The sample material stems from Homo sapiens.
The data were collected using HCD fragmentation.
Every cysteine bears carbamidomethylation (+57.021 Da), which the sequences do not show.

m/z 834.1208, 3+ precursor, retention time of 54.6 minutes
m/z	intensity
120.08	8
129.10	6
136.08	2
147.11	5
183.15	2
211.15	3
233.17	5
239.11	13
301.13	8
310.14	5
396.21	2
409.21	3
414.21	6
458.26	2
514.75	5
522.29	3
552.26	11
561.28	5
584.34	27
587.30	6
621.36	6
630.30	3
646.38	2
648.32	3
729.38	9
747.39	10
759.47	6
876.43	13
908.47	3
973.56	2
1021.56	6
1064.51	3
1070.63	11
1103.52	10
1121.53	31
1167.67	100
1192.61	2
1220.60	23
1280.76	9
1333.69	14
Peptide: HYIFSVESTGVLPPDVLVSEAIK 99%
Chemical formula: C116H182N26O35 | Monoisotopic mass: 2499.3261 Da | Mass error: +5.8 ppm | Share of listed intensity explained: 90% | Bond coverage: 15 of 22 | Species: Homo sapiens | Precursor neutral mass: 2499.341 Da
Interpreted peaks: y11 1167.67, b10 1121.53, y11++ 584.34, b11 1220.60, b12 1333.69, b7 876.43, b10-H2O++ 552.26, y10 1070.63, b10-H2O 1103.52, b6 747.39, b6-H2O 729.38, y12 1280.76, imm F 120.08, b2 301.13, y1-H2O 129.10, b3 414.21, y7 759.47, int(PPDVLV) 621.36, b4 561.28, y1 147.11, int(PPD) 310.14, b5-H2O 630.30, b9 1064.51, int(PPDV) 409.21, int(PPDVL) 522.29, int(LP) 211.15, b5 648.32, b3-H2O 396.21, y6 646.38, a11 1192.61, y9 973.56, int(LP-CO) 183.15, imm Y 136.08